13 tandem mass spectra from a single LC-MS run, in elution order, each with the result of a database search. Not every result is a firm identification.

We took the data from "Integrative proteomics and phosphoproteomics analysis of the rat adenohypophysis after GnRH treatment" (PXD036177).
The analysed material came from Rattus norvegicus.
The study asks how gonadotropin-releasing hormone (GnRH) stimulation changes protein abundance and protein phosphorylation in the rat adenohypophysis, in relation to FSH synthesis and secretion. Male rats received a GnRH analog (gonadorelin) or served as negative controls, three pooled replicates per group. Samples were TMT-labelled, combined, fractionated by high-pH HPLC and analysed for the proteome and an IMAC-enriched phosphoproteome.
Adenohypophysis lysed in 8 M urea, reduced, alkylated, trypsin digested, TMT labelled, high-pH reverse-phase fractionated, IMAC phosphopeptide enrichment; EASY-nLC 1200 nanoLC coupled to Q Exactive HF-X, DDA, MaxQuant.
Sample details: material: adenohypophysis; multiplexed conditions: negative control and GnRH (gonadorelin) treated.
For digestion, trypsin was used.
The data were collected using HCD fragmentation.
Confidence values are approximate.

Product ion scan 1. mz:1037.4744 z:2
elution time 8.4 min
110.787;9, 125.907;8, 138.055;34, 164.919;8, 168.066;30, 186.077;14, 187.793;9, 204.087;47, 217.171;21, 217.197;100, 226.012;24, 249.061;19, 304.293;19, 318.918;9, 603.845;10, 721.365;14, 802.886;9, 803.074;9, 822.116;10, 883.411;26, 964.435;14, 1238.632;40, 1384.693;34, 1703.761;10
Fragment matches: -
First choice: unidentified

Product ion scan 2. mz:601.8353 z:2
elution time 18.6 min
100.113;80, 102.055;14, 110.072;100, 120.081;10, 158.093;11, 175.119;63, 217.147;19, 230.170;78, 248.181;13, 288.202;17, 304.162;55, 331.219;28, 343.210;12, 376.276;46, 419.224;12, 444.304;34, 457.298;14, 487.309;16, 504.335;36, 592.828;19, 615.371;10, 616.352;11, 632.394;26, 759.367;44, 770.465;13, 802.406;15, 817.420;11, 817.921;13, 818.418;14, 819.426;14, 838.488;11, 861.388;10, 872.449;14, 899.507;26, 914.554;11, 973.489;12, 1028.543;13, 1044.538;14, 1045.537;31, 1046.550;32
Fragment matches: 175.119 [y1], 304.162 [y2], 759.367 [y7], 872.449 [y8], 331.219 [b1], 444.304 [b2], 770.465 [b6], 899.507 [b7], 1028.543 [b8], 158.093 [y1-NH3], 592.828 [precursor-H2O 2+], 102.055 [immonium E], 230.170 [tag ion]
First choice: [TMT6plex]-TLPASAEER - 0.70

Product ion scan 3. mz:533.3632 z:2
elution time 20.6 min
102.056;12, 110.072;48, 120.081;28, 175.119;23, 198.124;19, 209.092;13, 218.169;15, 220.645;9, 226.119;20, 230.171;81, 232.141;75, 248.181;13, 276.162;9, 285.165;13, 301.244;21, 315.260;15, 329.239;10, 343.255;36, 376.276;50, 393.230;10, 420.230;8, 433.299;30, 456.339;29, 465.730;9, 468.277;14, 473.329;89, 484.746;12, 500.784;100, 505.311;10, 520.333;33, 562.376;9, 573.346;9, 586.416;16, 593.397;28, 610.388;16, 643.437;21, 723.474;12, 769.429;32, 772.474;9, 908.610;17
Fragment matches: -
First choice: no reliable match

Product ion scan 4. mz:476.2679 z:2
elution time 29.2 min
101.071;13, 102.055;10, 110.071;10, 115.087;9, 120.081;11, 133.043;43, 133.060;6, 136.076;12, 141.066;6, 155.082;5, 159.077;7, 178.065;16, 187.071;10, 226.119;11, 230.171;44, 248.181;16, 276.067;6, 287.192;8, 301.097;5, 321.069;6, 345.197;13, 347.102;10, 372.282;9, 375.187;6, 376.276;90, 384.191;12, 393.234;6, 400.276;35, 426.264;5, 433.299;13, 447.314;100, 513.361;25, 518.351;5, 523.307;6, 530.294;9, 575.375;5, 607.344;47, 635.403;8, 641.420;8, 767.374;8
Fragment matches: -
First choice: no reliable match

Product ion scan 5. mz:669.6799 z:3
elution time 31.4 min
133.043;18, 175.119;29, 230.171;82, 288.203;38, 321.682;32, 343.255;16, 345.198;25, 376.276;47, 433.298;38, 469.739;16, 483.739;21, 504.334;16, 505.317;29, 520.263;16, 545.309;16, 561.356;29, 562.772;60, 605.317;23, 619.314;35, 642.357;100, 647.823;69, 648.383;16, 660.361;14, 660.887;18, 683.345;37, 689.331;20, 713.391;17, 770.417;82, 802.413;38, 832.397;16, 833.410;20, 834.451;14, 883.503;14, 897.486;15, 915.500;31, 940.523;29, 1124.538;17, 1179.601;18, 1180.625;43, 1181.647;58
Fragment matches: -
First choice: no confident match

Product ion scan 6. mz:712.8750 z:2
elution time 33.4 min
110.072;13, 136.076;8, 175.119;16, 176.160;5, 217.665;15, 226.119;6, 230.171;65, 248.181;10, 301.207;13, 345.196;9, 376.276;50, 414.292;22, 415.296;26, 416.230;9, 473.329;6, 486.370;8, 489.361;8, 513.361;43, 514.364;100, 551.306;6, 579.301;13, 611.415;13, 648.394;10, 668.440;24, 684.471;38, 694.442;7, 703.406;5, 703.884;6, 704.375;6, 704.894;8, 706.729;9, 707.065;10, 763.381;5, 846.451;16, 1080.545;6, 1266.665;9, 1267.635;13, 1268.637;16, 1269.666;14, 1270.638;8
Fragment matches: 175.119 [y1], 846.451 [y8], 1080.545 [y10], 345.196 [b1], 416.230 [b2], 579.301 [b3], 763.381 [b5], 551.306 [a3], 136.076 [immonium Y], 230.171 [tag ion]
First choice: [TMT6plex]-DAYPSPLGYGR - 0.75

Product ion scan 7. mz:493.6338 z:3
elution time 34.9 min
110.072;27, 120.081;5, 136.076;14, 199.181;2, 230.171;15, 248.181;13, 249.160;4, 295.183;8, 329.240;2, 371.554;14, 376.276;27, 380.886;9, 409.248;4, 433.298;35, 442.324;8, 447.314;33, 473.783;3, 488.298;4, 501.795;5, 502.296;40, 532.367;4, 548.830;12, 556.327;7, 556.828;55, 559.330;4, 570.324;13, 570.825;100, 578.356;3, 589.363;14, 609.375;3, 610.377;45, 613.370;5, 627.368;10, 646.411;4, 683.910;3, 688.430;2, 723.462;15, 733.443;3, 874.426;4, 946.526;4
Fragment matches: -
First choice: unassigned
Some peaks fit a peptide that may have been co-isolated: [TMT6plex]-VIM[Oxidation]VGSGGVGK[TMT6plex] [z=3] - 376.276 [y1], 433.298 [y2], 442.324 [b2], 532.367 [y3], 646.411 [y5], 688.430 [b4], 733.443 [y6], 946.526 [b8]

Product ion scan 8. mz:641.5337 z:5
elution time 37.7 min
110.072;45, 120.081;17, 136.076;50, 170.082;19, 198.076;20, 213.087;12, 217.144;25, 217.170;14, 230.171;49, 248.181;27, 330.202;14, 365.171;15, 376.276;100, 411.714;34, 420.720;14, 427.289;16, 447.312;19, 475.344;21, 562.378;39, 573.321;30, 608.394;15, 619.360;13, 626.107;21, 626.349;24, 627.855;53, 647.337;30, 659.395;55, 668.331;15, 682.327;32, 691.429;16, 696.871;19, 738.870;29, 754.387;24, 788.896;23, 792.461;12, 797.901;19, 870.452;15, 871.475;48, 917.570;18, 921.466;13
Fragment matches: -
First choice: unknown

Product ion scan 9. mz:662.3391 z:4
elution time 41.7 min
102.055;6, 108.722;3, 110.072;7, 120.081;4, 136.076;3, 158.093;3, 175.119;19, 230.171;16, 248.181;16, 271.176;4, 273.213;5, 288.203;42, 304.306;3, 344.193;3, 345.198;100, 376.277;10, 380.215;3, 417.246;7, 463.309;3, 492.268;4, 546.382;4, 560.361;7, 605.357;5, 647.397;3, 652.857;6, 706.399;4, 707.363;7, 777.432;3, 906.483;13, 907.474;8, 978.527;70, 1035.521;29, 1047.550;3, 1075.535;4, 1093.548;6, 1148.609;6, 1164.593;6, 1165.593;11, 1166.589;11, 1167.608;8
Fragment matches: -
First choice: unidentified

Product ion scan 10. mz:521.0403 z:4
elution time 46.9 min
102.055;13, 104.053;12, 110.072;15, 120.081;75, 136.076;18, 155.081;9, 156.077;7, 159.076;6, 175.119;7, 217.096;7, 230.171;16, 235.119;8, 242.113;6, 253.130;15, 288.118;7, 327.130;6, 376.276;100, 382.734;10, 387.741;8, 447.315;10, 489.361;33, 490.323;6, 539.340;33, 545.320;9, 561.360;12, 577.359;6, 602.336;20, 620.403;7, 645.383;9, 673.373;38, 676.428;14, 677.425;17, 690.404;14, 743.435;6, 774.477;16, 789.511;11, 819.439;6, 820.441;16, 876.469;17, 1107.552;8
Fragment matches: -
First choice: unknown

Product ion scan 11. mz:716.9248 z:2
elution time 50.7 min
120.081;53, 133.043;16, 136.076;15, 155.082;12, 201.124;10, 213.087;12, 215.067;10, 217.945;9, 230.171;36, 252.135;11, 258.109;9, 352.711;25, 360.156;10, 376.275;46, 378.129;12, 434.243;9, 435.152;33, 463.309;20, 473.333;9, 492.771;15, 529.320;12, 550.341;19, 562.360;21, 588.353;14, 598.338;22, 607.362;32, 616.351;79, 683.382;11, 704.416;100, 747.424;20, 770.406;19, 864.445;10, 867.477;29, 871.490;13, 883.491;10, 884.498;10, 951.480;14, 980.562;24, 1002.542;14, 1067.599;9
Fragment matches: 376.275 [y1], 607.362 [y4], 704.416 [y5], 352.711 [y5 2+], 529.320 [b3], 616.351 [b4], 598.338 [b4-H2O], 588.353 [a4], 230.171 [tag ion]
First choice: [TMT6plex]-ALDSIPSSGK[TMT6plex] - 0.30; else [TMT6plex]-LNIWDWK[TMT6plex] - 0.20
More than one peptide fits the precursor and some of the fragments.

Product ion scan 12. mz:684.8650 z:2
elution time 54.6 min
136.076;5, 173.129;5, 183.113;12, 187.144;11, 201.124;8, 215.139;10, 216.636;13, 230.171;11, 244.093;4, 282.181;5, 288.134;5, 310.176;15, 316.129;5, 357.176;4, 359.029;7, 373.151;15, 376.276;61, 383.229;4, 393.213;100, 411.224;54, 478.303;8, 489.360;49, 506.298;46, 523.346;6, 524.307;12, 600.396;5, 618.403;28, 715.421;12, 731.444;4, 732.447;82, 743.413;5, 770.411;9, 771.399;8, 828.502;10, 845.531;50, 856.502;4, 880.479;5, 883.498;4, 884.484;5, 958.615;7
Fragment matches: -
First choice: no confident match

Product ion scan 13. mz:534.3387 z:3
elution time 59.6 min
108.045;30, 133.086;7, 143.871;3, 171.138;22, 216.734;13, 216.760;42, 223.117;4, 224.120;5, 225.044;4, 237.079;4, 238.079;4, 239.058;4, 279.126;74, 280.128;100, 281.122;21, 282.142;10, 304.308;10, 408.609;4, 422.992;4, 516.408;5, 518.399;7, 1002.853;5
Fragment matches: -
First choice: no peptide assigned